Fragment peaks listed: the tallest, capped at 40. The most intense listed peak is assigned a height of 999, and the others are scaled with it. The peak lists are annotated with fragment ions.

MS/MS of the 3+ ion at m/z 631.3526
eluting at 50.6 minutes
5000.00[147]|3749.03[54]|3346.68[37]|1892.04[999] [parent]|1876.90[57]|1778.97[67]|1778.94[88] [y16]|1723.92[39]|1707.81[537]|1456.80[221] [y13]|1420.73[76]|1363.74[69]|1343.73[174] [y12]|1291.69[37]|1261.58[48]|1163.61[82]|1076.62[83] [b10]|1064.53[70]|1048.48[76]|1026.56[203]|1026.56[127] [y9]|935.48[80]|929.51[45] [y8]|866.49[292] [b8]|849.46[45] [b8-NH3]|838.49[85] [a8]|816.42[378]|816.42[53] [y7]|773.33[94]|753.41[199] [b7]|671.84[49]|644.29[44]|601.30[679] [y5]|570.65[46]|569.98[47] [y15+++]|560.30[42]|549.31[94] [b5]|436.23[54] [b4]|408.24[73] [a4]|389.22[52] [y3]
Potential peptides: {"LANHIGFLPISKPDVDR": "confident, 99%"}
Modifications: none | Molecular formula: C86H138N24O24 | Error: +2.3 ppm | Intensity explained: 59% | Backbone bonds with an ion: 10 of 16 | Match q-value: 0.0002 | Observed mass: 1891.036 Da | Residues the ladder does not order: N3-H4, G6-F7, S11-K12, P13-D14, V15-R17
Another precursor seems to contribute: SVGDDEKVEFDIVQGEK, 3+, precursor 631.97. Ions: y5 560.30, y8 935.48, y9 1064.53, y11 1291.69, y12 1420.73, y15 1707.81

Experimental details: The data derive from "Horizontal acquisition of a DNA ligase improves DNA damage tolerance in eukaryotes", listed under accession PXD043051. The sample comes from Adineta vaga. Sample details: material: whole animal soluble protein extract. The enzyme used for digestion was trypsin. Mass spectrometer used: timsTOF Pro.